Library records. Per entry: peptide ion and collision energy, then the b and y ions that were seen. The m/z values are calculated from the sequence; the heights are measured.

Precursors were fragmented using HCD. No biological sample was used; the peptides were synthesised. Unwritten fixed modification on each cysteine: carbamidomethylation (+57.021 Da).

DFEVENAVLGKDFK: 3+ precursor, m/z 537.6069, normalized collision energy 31
147.113 58 y1
263.103 61 b2
294.181 100 y2
392.145 29 b3
409.208 13 y3
496.282 13 y9++
537.303 55 y4
560.803 48 y10++
594.325 45 y5
610.338 71 y11++
674.859 87 y12++
707.409 84 y6
806.477 29 y7
877.514 16 y8
991.557 19 y9
1120.600 13 y10

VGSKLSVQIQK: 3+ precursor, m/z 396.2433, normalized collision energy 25
147.113 6 y1
157.097 5 b2
275.171 6 y2
388.255 10 y3
400.237 2 b8++
472.300 8 y8++
515.816 11 y9++
516.314 19 y4
544.327 100 y10++
572.340 8 b6
615.382 5 y5
671.409 3 b7
702.414 20 y6
799.467 3 b8
815.499 17 y7

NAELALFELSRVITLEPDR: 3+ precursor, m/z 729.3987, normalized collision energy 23
175.119 5 y1
186.087 70 b2
315.130 51 b3
315.166 2 y5++
365.690 7 y6++
387.199 30 y3
422.232 8 y7++
428.214 35 b4
499.251 29 b5
516.241 31 y4
549.817 17 y9++
593.333 17 y10++
612.335 20 b6
622.835 37 b11++
629.325 32 y5
649.875 15 y11++
672.370 42 b12++
714.396 30 y12++
728.912 32 b13++
730.373 100 y6
759.404 6 b7
779.435 20 b14++
787.930 67 y13++
835.977 4 b15++
843.457 40 y7
844.473 75 y14++
879.991 92 y15++
888.446 5 b8
900.499 2 b16++
936.533 70 y16++
942.525 13 y8
1001.054 64 y17++
1036.573 2 y18++
1088.562 2 b10
1244.663 6 b11
1343.732 12 b12
1456.816 2 b13

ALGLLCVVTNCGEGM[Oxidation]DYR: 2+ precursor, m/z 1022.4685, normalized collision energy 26
175.119 8 y1
185.128 3 b2
242.150 20 b3
338.182 26 y2
355.234 56 b4
453.209 13 y3
468.318 30 b5
600.245 2 y4
628.349 24 b6
657.266 27 y5
727.417 43 b7
786.309 9 y6
788.813 8 y13++
826.486 35 b8
843.330 34 y7
845.355 15 y14++
901.897 3 y15++
927.533 11 b9
930.408 14 y16++
1003.361 37 y8
1041.576 6 b10
1117.404 44 y9
1201.607 5 b11
1218.451 100 y10
1317.520 71 y11
1387.671 5 b13
1416.588 24 y12
1576.619 33 y13
1689.703 6 y14

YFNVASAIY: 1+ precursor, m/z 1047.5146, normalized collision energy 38
182.081 2 y1
295.165 3 y2
311.139 100 b2
425.182 95 b3
524.250 13 b4
595.287 5 b5
682.320 3 b6
753.357 1 b7

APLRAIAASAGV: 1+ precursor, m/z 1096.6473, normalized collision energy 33
169.097 20 b2
282.181 8 b3
438.282 100 b4
509.319 36 b5
622.404 24 b6
693.441 20 b7
764.478 24 b8
815.473 16 y9
851.510 16 b9
922.547 20 b10
928.557 20 y10
979.568 32 b11
1025.610 8 y11

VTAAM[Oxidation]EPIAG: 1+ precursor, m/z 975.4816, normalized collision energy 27
147.076 1 y2
260.160 4 y3
272.160 3 b3
343.198 11 b4
357.213 73 y4
486.256 23 y5
490.233 28 b5
619.276 100 b6
633.291 11 y6
704.328 6 y7
716.328 11 b7
775.365 6 y8
829.412 35 b8
876.413 2 y9
900.450 40 b9

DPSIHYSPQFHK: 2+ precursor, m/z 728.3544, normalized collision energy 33
147.113 14 y1
213.087 15 b2
284.172 42 y2
300.119 38 b3
413.203 4 b4
431.240 17 y3
449.209 5 b8++
522.257 57 y8++
550.262 20 b5
559.299 3 y4
578.799 12 y9++
622.315 15 y10++
655.302 1 b11++
656.352 43 y5
670.841 100 y11++
713.325 17 b6
743.383 49 y6
800.357 12 b7
897.410 8 b8
906.447 61 y7
1025.469 14 b9
1043.506 65 y8
1156.590 6 y9
1172.537 11 b10
1243.622 6 y10